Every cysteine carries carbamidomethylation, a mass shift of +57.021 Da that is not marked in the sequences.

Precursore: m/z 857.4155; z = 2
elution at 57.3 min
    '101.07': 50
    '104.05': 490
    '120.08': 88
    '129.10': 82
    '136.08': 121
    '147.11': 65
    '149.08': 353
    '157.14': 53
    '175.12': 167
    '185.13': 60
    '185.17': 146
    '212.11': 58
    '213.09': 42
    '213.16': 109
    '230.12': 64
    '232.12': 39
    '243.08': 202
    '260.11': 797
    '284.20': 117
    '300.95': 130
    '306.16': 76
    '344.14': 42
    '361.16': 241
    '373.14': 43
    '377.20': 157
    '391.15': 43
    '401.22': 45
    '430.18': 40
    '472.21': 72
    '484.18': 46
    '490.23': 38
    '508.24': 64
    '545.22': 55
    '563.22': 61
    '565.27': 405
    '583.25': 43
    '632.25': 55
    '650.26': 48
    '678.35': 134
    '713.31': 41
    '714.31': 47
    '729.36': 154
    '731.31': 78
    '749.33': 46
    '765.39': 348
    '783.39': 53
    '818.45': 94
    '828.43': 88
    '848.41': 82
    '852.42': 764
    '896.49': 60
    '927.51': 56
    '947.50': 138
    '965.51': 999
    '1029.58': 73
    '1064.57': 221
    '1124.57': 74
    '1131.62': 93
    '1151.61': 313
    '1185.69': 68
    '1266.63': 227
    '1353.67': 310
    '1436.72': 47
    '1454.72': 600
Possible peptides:
- MQTSDSVLSSIGMAMR - 99%
Calculated mass: 1712.7896 Da; Matched intensity: 76%; Backbone bonds with an ion: 14 of 15; Protein's organism: Brochothrix thermosphacta; Order not fixed by the main ion series: M1-Q2
Annotation:
  965.51 y9
  260.11 b2
  852.42 y8
  1454.72 y14
  104.05 immonium M
  565.27 y5
  765.39 y7
  1151.61 y11
  1353.67 y13
  361.16 b3
  1266.63 y12
  1064.57 y10
  243.08 b2-NH3
  175.12 y1
  377.20 y3
  185.17 internal-VL-CO
  947.50 y9-H2O
  678.35 y6
  213.16 internal-VL
  848.41 p-H2O^2+
  731.31 b7-H2O
  306.16 y2
  508.24 y4
  230.12 internal-QT
  563.22 b5
  212.11 internal-QT-H2O
  632.25 b6-H2O
  101.07 immonium Q
  650.26 b6
  1436.72 y14-H2O
  391.15 internal-TSDS
  344.14 b3-NH3
  430.18 b4-H2O
  232.12 a2

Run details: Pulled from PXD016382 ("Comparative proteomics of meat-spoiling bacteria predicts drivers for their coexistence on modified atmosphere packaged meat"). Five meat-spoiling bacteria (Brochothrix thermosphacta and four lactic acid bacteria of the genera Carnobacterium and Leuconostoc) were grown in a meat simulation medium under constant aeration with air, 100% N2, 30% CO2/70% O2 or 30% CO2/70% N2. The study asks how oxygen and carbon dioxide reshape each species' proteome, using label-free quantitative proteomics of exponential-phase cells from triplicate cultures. The sample: material: bacterial cells; medium: meat simulation medium; time: exponential growth phase. The protease used was trypsin. MS2 spectra: HCD, acquired on Q Exactive HF-X.